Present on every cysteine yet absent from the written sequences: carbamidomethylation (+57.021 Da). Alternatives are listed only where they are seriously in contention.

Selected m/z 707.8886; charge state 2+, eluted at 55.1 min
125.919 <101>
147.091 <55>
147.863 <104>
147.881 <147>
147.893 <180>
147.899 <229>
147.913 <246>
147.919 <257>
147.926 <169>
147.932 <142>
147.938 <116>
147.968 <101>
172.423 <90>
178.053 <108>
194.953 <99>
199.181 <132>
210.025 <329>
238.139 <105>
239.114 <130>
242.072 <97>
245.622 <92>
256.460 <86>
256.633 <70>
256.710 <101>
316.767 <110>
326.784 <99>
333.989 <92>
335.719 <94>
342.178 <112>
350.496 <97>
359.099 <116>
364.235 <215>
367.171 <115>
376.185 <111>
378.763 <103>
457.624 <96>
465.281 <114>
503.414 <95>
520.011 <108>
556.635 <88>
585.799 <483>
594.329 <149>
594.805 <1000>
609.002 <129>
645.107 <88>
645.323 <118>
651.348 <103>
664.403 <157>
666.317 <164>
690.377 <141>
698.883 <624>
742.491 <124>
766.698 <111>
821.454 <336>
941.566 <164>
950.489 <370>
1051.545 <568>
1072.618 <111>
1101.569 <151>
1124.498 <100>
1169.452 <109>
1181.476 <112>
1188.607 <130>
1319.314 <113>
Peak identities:
- 199.181: a(2)
- 239.114: HT internal
- 364.235: b(3)
- 465.281: b(4)
- 585.799: y(10)-H2O^2
- 594.329: b(5)
- 594.805: y(10)^2
- 651.348: y(11)^2
- 698.883: p-H2O^2
- 821.454: y(7)
- 950.489: y(8)
- 1051.545: y(9)
- 1101.569: b(9)
- 1188.607: y(10)
Best match: LLHTEYTSRPVV
Confidence: 0.99
Mods: none; Precursor mass error: +0.7 ppm; Intensity explained: 42%; Cleavages seen: 6 of 11; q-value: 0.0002

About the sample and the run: The sample was obtained from Dehalococcoides mccartyi CBDB1. Sample details: strain: CBDB1; material: cells; medium: carbonate-buffered synthetic medium with acetate, hydrogen and 1,2,3-trichlorobenzene. Digestion enzyme: trypsin.